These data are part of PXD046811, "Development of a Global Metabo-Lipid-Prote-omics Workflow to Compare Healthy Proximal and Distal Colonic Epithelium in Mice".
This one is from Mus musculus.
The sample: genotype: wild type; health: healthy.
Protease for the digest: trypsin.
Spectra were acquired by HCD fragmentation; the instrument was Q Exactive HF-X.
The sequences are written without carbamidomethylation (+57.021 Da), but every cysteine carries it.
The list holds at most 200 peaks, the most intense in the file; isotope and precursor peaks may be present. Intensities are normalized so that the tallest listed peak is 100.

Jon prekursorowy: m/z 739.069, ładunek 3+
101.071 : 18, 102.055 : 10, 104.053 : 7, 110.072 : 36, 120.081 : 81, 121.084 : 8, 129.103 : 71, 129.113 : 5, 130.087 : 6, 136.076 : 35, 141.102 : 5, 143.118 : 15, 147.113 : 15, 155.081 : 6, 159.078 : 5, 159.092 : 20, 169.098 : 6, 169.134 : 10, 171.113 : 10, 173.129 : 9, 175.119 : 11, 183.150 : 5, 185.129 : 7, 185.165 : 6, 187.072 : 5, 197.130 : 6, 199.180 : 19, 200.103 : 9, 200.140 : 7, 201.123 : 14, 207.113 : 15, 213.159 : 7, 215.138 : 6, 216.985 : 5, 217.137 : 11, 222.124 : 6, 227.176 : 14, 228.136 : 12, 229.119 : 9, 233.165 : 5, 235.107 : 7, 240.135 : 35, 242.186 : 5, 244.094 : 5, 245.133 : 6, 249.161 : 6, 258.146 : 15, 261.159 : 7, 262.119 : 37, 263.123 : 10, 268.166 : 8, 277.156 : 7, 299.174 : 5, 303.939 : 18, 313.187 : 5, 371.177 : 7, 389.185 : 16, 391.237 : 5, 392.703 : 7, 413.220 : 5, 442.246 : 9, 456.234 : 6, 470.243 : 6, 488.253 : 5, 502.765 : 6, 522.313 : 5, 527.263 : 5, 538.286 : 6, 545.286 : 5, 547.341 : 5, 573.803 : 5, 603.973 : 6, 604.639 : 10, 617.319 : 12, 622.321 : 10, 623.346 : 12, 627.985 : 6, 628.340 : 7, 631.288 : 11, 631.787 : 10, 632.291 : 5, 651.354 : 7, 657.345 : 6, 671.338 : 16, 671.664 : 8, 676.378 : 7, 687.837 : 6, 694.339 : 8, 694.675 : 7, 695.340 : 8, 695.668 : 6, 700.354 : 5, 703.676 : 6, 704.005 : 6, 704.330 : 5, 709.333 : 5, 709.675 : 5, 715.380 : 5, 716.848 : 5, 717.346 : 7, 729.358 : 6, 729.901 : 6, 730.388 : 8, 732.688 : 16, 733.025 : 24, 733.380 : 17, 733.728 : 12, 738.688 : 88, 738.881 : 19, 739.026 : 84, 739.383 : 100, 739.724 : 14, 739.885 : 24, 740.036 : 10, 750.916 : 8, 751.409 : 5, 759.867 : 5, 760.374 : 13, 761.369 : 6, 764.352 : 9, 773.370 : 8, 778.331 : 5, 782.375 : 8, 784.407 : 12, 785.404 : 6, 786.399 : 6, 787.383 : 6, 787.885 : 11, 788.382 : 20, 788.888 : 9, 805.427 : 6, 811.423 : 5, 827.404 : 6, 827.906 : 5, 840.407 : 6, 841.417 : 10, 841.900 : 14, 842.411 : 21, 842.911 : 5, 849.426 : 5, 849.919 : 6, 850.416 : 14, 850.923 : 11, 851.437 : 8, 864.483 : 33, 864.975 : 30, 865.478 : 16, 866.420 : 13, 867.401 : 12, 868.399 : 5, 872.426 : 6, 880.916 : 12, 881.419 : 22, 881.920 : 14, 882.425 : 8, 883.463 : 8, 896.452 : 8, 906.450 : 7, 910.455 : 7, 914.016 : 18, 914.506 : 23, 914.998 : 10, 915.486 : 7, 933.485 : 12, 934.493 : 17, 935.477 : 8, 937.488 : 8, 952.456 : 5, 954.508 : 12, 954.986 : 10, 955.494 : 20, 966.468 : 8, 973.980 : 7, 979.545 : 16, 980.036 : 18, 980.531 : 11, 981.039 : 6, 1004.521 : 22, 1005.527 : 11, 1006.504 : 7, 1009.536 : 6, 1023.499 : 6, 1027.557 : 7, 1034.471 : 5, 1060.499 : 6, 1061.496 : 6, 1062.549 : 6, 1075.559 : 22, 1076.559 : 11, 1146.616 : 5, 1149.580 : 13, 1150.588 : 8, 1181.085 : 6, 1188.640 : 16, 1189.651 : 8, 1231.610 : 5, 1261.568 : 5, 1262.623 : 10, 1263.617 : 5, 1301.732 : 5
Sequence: EKMVGGIAQIIAAQEEMLRK
Estimated confidence: 0.99
Other possibilities: none close
PTMs: none
Calculated monoisotopic mass: 2214.1864 Da
Share of listed intensity explained: 21%
Backbone bonds with an ion: 14 of 19
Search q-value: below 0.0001
From protein: Talin-1 (Tln1, P26039)
Protein's organism: Mus musculus
Stretches of unproven order: E1-K2, G6-I7, A8-Q9, M17-R19
Ion assignments: 101.071 is immonium Q; 102.055 is a1; 104.053 is immonium M; 129.103 is y1-H2O; 129.113 is immonium R; 130.087 is y1-NH3; 147.113 is y1; 200.140 is y3-NH3++; 228.136 is int. GGI; 240.135 is b2-H2O; 258.146 is b2; 299.174 is int. GGIA; 313.187 is int. IAQ; 371.177 is b3-H2O; 389.185 is b3; 470.243 is b4-H2O; 488.253 is b4; 502.765 is y8++; 527.263 is b5-H2O; 538.286 is y9++; 545.286 is b5; 547.341 is y4; 676.378 is y5; 715.380 is b7; 750.916 is y13++; 805.427 is y6; 864.483 is y16++; 896.452 is b9-H2O; 914.016 is y17++; 915.486 is y7-H2O; 933.485 is y7; 979.545 is y18++; 1004.521 is y8; 1005.527 is y8 iso1; 1009.536 is b10-H2O; 1027.557 is b10; 1075.559 is y9; 1076.559 is y9 iso1; 1188.640 is y10; 1189.651 is y10 iso1; 1301.732 is y11